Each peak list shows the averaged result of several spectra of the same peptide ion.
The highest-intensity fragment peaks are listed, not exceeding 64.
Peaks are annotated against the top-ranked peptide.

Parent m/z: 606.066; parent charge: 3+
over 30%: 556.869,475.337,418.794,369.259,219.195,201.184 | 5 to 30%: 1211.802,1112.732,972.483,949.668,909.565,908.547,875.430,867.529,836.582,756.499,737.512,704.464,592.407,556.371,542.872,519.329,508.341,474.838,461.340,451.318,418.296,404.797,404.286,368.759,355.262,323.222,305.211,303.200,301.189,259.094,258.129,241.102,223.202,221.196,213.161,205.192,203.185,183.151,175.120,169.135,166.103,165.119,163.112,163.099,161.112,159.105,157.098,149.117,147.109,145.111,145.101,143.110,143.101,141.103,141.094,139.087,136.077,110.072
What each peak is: 451.318 [y1 +K(itraq8)]; 508.341 [y2 +G]; 303.200 [y3^2 +P]; 704.464 [y4 +V]; 867.529 [y5 +Y]; 737.512 [b1 +(itraq8)-K(itraq8)]; 369.259 [b1^2]; 836.582 [b2 +V]; 418.794 [b2^2]; 949.668 [b3 +I]; 475.337 [b3^2]; 1112.732 [b4 +Y]; 556.869 [b4^2]; 1211.802 [b5 +V]; 136.077 [immonium Y]; 305.211 [intact tag]
Match: (itraq8)-K(itraq8)VIYVPGK(itraq8)
Match probability: 0.99
Lower-ranked matches: n/a
PTMs: an iTRAQ 8-plex tag on the N-terminus, an iTRAQ 8-plex tag on K1 and an iTRAQ 8-plex tag on K8
Molecular formula: C65[13C]21H146N19[15N]3O19
Calculated monoisotopic mass: 1815.1750 Da
Protein match: Leucine--tRNA ligase (leuS, P07813)
Organism: Escherichia coli
Stretches of unproven order: none

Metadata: organism=Escherichia coli. Fragmentation: HCD.